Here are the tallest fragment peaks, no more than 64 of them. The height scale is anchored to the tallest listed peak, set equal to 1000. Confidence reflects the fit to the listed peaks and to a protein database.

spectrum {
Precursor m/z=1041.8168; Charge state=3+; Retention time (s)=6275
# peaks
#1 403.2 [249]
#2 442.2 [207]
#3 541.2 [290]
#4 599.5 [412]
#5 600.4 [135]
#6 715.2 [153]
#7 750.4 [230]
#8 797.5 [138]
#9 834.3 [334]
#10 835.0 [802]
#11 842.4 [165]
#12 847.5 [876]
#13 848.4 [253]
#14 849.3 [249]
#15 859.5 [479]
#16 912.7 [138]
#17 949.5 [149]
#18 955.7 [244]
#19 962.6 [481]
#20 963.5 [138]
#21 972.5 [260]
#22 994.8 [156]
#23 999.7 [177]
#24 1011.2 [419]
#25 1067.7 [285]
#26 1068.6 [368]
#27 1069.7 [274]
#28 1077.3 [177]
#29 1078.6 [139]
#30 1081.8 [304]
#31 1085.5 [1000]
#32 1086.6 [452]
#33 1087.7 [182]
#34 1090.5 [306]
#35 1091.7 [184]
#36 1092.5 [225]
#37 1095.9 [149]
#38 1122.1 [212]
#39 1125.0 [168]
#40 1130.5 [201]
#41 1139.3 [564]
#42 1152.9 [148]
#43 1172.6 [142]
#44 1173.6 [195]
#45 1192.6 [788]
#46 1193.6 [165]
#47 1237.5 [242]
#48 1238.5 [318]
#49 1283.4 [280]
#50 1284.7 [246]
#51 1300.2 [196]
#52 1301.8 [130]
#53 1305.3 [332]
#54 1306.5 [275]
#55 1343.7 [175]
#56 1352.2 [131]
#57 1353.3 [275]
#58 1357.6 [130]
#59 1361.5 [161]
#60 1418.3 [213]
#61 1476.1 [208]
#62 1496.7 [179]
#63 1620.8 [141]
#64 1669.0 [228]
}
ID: LQETSNWLLSQQQADGSFQDPC(triox)PVLDR
Est. probability: 90%
Chemical formula: C132H203N37O49S
Calculated monoisotopic mass: 3122.4251 Da
Error: +1.1 ppm
Matched intensity: 47%
Organism: Homo sapiens
Neutral mass: 3122.429 Da
Order taken from the database: L1-S5, N6-W7, Q12-A14, D15-S17, P23-V24, L25-R27
Explained peaks:
- 1085.5: b9
- 847.5: y7
- 1139.3: b20++
- 962.6: y8
- 859.5: b7
- 1086.6: b9 M+1
- 599.5: y5
- 1068.6: b9-NH3
- 1090.5: y9
- 1081.8: b19++
- 1067.7: y19-H2O++ or b9-H2O
- 1283.4: y22++
- 1069.7: b9-NH3 M+1
- 972.5: b8
- 403.2: y3
- 1237.5: y10
- 750.4: y6
- 1496.7: y13
- 842.4: b7-NH3
- 1361.5: b24++
- 1172.6: b10
- 963.5: y8 M+1
- 912.7: y16++
- 600.4: y5 M+1
- 1352.2: b24-H2O++

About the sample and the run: Organism(s): Homo sapiens. The sample: material: blood plasma, immunodepleted of 14 abundant proteins. The protein sample was treated with trypsin for digestion. MS instrument: LTQ Orbitrap Elite | fragmentation: CID. The fragment scans are low resolution (about ±0.5 m/z).